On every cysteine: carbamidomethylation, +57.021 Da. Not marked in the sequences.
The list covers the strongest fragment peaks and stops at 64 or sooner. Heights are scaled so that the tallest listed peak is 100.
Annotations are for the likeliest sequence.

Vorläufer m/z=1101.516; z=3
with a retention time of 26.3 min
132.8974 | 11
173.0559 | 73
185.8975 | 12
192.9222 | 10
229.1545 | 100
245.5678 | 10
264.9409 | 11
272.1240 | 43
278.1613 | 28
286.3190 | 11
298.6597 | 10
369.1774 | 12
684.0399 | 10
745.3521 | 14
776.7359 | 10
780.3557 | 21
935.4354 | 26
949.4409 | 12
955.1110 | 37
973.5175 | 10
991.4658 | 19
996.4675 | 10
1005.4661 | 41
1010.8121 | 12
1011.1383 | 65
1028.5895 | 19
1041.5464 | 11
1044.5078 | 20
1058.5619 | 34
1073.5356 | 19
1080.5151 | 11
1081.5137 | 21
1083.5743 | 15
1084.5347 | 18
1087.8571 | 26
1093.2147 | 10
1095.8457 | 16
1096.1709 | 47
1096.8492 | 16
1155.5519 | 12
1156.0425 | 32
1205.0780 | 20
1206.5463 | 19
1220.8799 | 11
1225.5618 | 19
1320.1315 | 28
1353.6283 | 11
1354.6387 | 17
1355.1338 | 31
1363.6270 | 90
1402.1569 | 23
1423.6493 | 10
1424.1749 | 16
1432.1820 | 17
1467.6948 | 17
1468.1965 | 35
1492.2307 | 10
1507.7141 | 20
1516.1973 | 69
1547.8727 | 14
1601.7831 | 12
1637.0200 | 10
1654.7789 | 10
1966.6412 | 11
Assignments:
173.0559,b1
229.1545,y2
272.1240,b2
369.1774,b3
991.4658,y17²⁺
1028.5895,y9
1095.8457,p-NH3³⁺
1096.1709,p-NH3³⁺ M+1
1155.5519,y20²⁺
1205.0780,y21²⁺
1320.1315,y23²⁺
1354.6387,y24-H2O²⁺
1355.1338,y24-NH3²⁺
1363.6270,y24²⁺
1423.6493,y25-NH3²⁺
1432.1820,y25²⁺
1467.6948,y26²⁺
1468.1965,y26²⁺ M+1
1507.7141,y27-NH3²⁺
1516.1973,y27²⁺
1601.7831,y14
Proposed peptides:
#1 (carb)-EVPAHSTEVGRDHNEEEGEETGLRDEKPI [fairly high, 90%]
PTMs: carbamylation on the N-terminus | Intensity explained: 48% | Bond coverage: 12 of 28 | Source protein: Leucine-rich repeat flightless-interacting protein 1 (LRRFIP1, Q32MZ4) | Position in protein: 486-514 | Organism: Homo sapiens | Precursor neutral mass: 3301.526 Da | Order not fixed by the main ion series: T7-E8, G10-D12, H13-E15, E16-E20, T21-K27, P28-I29

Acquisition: The sample was sourced from Homo sapiens. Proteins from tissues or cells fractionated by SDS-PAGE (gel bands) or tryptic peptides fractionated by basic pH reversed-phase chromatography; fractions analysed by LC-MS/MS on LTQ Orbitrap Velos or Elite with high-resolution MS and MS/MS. Conditions of this sample: clinical group: histologically normal; time: adult; material: monocytes; extract: basic reversed-phase peptide fractionation; method: basic reversed-phase fractionation, LTQ Orbitrap Elite; fraction: 08. Fragmentation type: HCD.